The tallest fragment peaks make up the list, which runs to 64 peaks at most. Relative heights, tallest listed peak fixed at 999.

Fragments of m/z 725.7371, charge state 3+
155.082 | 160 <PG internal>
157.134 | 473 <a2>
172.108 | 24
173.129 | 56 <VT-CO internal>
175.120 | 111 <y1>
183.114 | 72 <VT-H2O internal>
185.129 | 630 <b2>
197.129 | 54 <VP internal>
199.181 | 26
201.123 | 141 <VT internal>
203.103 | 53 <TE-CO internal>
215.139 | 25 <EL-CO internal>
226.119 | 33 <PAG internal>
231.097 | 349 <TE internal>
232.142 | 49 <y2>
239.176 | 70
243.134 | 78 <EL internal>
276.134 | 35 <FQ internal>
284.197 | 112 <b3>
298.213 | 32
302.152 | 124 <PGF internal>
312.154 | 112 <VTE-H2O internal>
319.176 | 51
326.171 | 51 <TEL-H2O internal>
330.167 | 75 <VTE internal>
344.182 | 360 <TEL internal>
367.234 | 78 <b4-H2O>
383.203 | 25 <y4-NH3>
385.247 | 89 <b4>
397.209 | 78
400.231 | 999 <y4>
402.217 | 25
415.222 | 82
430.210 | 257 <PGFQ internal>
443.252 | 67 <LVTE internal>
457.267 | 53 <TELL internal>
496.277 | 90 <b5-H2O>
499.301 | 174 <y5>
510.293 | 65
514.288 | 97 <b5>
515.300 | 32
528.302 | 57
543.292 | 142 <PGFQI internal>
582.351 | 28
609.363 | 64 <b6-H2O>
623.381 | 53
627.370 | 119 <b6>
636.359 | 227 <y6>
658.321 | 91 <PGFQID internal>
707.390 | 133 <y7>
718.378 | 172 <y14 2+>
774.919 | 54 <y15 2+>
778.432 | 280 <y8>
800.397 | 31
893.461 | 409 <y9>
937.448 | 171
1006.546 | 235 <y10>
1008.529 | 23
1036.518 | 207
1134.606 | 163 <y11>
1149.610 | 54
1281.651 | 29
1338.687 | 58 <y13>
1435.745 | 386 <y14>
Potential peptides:
  ALVTELLPGFQIDAAHVPAGR (prob. 99%)
PTMs: none
Chemical formula: C99H159N27O28
Precursor error: +2.2 ppm
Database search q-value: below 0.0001
Order not shown by the fragments: A1-L2, G9-F10, P18-A19

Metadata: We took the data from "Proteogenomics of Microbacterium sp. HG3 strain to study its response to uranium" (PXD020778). Derived from Microbacterium sp. Protease used: trypsin. Data were collected on Q Exactive HF.